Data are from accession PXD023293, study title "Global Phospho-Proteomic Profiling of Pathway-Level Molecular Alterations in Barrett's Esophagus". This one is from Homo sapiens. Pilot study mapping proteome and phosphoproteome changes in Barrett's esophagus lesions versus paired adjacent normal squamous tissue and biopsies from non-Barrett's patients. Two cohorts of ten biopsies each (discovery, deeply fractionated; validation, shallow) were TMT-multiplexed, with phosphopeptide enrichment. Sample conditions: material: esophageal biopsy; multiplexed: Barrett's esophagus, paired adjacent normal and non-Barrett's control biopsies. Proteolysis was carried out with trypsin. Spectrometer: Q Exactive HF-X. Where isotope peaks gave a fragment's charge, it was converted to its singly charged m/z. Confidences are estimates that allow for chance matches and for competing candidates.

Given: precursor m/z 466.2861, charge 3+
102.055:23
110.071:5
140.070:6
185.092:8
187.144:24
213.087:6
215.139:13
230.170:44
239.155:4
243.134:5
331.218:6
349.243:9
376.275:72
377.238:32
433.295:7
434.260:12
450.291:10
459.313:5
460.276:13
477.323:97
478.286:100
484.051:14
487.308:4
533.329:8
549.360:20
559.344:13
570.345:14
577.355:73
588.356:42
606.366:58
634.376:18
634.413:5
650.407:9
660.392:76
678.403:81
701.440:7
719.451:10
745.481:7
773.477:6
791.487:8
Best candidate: (+229.16)-FTVTLETK(+229.16) 99%
PTMs: a TMT 6/10/11-plex tag on the N-terminus and a TMT 6/10/11-plex tag on K8
Molecular formula: C59[13C]8H111N11[15N]2O18
Calculated mass: 1395.8379 Da
Error: -1.0 ppm
Protein: Alpha-2-macroglobulin-like protein 1 (A2ML1, A8K2U0)
Location: 52-59
Species: Homo sapiens
Stretches of unproven order: none
Assigned peaks: 102.055 = immonium E; 187.144 = int TL-28; 215.139 = int TL; 230.170 = whole tag; 243.134 = int LE; 349.243 = a_1; 376.275 = y_1; 377.238 = b_1; 450.291 = a_2; 459.313 = y_2-18; 477.323 = y_2; 478.286 = b_2; 549.360 = a_3; 559.344 = b_3-18; 577.355 = b_3; 588.356 = y_3-18; 606.366 = y_3; 650.407 = a_4; 660.392 = b_4-18; 678.403 = b_4; 701.440 = y_4-18; 719.451 = y_4; 773.477 = b_5-18; 791.487 = b_5